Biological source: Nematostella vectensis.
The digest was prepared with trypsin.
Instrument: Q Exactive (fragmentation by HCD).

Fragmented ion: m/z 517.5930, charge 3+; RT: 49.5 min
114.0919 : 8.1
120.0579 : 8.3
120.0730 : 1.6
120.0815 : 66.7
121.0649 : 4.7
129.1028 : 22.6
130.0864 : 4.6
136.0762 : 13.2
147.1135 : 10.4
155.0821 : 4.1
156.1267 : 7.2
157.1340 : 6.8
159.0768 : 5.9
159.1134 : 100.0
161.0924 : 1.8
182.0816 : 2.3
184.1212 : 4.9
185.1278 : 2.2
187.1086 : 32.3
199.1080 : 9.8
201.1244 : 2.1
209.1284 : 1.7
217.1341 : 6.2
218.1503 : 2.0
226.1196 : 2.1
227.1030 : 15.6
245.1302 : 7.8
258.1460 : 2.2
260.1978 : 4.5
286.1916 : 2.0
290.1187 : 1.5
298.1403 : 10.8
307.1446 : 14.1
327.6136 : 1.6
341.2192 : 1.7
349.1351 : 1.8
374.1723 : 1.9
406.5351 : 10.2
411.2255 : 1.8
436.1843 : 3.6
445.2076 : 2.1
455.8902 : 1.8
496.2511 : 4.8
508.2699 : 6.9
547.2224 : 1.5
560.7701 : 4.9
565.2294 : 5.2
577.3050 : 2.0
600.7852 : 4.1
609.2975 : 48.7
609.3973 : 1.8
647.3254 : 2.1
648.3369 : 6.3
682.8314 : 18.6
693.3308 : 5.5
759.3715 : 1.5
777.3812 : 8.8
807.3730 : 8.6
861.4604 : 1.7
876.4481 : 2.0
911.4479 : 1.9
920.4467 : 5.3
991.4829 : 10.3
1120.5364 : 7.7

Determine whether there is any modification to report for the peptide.
Yes, report carbamidomethylation on C12.

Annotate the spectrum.
ion	m/z
Imm-F	120.0815
y1-H2O	129.1028
y1-NH3	130.0864
y1	147.1135
int. AL-CO	157.1340
a2	159.1134
int. AL	185.1278
b2	187.1086
int. PE-CO	199.1080
int. FP-CO	217.1341
int. PE	227.1030
int. FP	245.1302
int. KE	258.1460
y2-NH3	290.1187
int. PEA	298.1403
y2	307.1446
int. FPE	374.1723
y10^3	406.5351
int. PEAL	411.2255
y3	436.1843
int. FPEA	445.2076
y8^2	496.2511
y4-H2O	547.2224
y9^2	560.7701
y4	565.2294
y10-NH3^2	600.7852
y10^2	609.2975
y11^2	682.8314
y5	693.3308
y6	807.3730
y7	920.4467
y8	991.4829
y9	1120.5364

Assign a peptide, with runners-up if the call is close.
SVFPEALNKEEC(cam)K
Reliability: 0.99